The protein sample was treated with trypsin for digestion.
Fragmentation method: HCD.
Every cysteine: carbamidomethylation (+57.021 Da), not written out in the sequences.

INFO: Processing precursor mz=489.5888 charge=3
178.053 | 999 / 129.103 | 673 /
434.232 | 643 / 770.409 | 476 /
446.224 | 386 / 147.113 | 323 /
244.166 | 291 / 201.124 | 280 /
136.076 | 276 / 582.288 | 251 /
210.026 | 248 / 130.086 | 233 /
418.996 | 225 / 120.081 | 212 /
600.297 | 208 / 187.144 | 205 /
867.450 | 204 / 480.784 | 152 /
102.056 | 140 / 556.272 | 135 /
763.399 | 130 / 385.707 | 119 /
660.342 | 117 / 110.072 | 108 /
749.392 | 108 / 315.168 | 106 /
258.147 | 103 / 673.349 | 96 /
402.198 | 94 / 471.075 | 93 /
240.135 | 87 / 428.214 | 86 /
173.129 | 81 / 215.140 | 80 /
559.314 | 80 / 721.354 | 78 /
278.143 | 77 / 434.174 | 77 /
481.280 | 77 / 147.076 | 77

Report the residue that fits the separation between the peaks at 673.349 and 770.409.
Gap of 97.060 observed, consistent with residue mass 97.053 for proline (P).

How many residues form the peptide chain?
The peptide has 14 residues.

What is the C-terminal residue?
The residue is lysine (K).

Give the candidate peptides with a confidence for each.
ADKSPTPPNLPSDK (0.99)

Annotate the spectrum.
129.103 = y1-H2O | 434.232 = y8 2+ | 770.409 = y7 | 446.224 = y4 | 147.113 = y1 | 582.288 = b6-H2O | 130.086 = y1-NH3 | 600.297 = b6 | 867.450 = y8 | 385.707 = y7 2+ | 315.168 = b3 | 673.349 = y6 | 402.198 = b4 | 428.214 = y4-H2O | 559.314 = y5

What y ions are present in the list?
y1, y4, y5, y6, y7 and y8.

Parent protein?
Rho GTPase-activating protein 32 (ARHGAP32, A7KAX9), residues 1231 to 1244.